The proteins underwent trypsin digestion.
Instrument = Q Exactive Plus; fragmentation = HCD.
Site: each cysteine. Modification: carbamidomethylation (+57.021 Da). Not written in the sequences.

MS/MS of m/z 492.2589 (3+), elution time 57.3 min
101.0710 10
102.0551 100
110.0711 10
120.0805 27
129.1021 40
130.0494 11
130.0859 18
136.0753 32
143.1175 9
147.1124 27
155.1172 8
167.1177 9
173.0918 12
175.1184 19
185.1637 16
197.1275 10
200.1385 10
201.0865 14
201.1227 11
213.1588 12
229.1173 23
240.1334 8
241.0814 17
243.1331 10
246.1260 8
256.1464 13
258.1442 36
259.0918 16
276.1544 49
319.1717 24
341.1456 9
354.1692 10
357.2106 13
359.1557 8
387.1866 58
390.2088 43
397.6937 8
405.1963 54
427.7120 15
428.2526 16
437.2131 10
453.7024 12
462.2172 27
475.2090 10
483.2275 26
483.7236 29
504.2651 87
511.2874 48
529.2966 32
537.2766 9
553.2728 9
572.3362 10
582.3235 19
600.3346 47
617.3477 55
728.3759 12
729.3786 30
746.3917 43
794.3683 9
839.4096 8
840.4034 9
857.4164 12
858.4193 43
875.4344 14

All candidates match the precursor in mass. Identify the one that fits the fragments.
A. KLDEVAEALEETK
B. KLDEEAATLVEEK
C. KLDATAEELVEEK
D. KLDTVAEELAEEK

Selected: C, KLDATAEELVEEK.

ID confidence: 0.99
Fragment ions:
102.0551 → Imm-E
129.1021 → y1-H2O
130.0859 → y1-NH3
147.1124 → y1
173.0918 → int(AT)
185.1637 → int(LV-CO)
201.0865 → int(AE)
201.1227 → int(LD-CO)
213.1588 → int(LV)
229.1173 → int(LD)
241.0814 → int(EE-H2O)
243.1331 → int(EL)
256.1464 → b5-H2O(2+)
258.1442 → y2-H2O
259.0918 → int(EE)
276.1544 → y2
357.2106 → b3
359.1557 → int(DATA)
387.1866 → y3-H2O
405.1963 → y3
428.2526 → b4
504.2651 → y4
511.2874 → b5-H2O
529.2966 → b5
572.3362 → a6
582.3235 → b6-H2O
600.3346 → b6
617.3477 → y5
728.3759 → y6-H2O
729.3786 → b7
746.3917 → y6
840.4034 → b8-H2O
857.4164 → y7-H2O
858.4193 → b8
875.4344 → y7